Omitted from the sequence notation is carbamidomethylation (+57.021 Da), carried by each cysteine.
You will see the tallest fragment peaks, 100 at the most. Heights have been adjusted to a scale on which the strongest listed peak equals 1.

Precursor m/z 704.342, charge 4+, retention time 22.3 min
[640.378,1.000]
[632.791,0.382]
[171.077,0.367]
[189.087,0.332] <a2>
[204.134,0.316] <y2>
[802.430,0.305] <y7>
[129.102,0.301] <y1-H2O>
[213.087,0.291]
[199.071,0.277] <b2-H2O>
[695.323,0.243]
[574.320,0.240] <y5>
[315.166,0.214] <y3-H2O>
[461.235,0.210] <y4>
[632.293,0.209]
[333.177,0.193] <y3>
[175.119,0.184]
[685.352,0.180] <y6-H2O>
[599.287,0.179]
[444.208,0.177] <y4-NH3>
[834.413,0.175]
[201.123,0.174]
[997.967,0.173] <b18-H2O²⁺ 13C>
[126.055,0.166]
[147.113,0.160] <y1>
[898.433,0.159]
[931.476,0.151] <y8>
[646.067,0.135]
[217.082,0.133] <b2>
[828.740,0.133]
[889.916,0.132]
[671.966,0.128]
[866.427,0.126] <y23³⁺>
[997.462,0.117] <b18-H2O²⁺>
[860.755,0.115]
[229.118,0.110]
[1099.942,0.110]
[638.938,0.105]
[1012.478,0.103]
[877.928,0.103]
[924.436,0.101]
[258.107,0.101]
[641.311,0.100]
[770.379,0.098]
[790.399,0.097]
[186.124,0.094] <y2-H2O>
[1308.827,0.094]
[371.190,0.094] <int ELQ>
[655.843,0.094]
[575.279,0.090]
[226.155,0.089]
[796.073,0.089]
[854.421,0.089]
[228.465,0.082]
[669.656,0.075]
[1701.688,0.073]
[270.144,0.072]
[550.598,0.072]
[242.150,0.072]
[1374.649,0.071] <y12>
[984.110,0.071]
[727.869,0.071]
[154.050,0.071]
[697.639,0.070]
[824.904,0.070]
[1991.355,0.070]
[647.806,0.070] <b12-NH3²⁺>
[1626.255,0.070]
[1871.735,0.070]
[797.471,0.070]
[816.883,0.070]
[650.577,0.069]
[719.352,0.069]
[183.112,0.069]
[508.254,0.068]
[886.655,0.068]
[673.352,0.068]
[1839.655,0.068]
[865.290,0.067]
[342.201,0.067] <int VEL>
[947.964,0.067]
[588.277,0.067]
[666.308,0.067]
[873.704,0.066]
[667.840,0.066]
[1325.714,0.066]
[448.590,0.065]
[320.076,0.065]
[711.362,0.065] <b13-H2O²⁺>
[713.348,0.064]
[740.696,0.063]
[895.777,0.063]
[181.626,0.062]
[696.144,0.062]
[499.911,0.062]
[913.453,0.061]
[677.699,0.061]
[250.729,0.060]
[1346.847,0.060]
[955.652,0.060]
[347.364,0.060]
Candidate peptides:
  ESPDTNGPKQKEKEDAQEVELQEGK via the M+1 peak | very likely
PTMs: none | Formula: C116H189N33O48 | Calculated monoisotopic mass: 2812.3363 Da | Share of listed intensity explained: 32% | Backbone bonds with an ion: 9 of 24 | From protein: A-kinase anchor protein 12 (AKAP12, Q02952) | Measured neutral mass: 2813.339 Da (M+1 peak)

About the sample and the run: The sample was obtained from Homo sapiens. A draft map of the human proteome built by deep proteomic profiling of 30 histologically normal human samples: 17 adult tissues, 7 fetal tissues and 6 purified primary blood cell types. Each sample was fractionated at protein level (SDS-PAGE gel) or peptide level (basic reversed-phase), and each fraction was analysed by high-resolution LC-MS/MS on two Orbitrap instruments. Experimental condition: clinical group: histologically normal; time: fetal; material: ovary; extract: basic reversed-phase peptide fractionation; method: basic reversed-phase fractionation, LTQ Orbitrap Elite; fraction: 02. Protease: trypsin. Fragmentation was done with HCD.